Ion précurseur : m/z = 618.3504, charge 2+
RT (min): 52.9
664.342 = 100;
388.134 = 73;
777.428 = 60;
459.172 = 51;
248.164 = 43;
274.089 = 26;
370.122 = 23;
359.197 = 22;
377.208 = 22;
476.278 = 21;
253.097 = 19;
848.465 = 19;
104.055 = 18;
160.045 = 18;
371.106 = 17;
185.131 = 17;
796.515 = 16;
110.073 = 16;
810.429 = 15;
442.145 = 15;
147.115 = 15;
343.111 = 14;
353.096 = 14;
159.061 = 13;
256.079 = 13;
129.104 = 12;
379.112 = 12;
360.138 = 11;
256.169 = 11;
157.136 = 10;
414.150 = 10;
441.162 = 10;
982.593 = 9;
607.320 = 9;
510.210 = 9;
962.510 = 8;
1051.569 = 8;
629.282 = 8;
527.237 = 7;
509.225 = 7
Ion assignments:
* 147.115 = y1
* 810.429 = y7
* 1051.569 = y10
* 185.131 = b2
* 256.169 = b3
* 129.104 = y1-18
* 157.136 = a2
* 104.055 = imm M
Putative peptide: IAAAVMSINAFK
Certainty: probable, 90%
Precursor error: +9.6 ppm
Share of listed intensity explained: 13%
Neutral mass: 1234.686 Da
Order taken from the database: I1-A2, A4-V5, M6-F11

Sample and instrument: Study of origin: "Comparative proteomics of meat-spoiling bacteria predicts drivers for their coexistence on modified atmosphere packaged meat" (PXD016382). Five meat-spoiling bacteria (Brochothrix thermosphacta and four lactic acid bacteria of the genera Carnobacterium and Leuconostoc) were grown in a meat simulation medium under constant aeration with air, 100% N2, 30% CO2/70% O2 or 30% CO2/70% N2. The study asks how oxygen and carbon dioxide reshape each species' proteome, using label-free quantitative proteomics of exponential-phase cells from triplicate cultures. The sample: material: bacterial cells; medium: meat simulation medium; time: exponential growth phase. Digestion enzyme: trypsin. The fragmentation method was HCD, and the measurements were made on Q Exactive HF-X.